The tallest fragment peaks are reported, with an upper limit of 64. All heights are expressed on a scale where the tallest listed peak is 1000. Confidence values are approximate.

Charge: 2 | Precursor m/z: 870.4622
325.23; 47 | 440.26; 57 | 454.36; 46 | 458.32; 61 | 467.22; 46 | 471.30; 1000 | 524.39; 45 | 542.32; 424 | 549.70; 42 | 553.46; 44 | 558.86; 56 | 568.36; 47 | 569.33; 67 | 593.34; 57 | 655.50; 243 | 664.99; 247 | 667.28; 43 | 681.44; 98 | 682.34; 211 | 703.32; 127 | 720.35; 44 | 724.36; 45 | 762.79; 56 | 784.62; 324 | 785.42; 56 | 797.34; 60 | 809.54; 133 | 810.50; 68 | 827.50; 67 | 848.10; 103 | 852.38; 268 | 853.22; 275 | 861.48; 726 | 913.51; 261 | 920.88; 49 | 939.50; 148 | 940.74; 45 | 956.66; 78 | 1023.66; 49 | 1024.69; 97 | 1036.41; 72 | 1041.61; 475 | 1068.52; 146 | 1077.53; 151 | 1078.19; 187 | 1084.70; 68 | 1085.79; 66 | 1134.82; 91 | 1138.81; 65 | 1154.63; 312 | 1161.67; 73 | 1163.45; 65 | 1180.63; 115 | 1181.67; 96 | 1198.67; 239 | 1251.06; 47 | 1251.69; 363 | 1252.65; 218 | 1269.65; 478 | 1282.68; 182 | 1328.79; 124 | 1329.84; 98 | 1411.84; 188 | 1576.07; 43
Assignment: QSIEQLQEELAPNLK
Conf.: near certain
Modifications: none | Elemental formula: C75H126N20O27 | Precursor mass error: -0.2 ppm | Matched intensity: 67% | Backbone bonds with an ion: 9 of 14 | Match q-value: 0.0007 | Protein: Uncharacterized protein (NWMN_0752, A0A0H3KF72) | Protein positions: 15-29 | Taxon: Staphylococcus aureus | Neutral mass: 1738.910 Da
Ion assignments: y(4) (471.30), y(5) (542.32), y(6) (655.50), y(7) (784.62), y(8) (913.51), y(9) (1041.61), y(10) (1154.63), y(11) (1282.68), y(12) (1411.84), b(4) (458.32), b(7) (827.50), b(8) (956.66), b(10) (1198.67), b(11) (1269.65), y(4)-17 (454.36), y(5)-18 (524.39), y(9)-18 (1023.66), b(4)-18 (440.26), b(5)-18 (568.36), b(5)-17 (569.33), b(6)-18 (681.44), b(6)-17 (682.34), b(7)-18 (809.54), b(8)-17 (939.50), b(9)-17 (1068.52), b(10)-18 (1180.63), b(11)-18 (1251.69), precursor-18^2 (861.48), b(10)-18 M+1 (1181.67)

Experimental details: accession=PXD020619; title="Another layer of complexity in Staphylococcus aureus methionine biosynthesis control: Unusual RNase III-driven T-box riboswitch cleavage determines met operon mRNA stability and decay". The sample originates from Staphylococcus aureus subsp. aureus str. Newman. The sample: strain: Newman; material: cells; medium: chemically defined medium without methionine; treatment: methionine addition after methionine deprivation; dose: 10 mM methionine. enzyme=trypsin. Fragment m/z values are accurate only to about 0.5.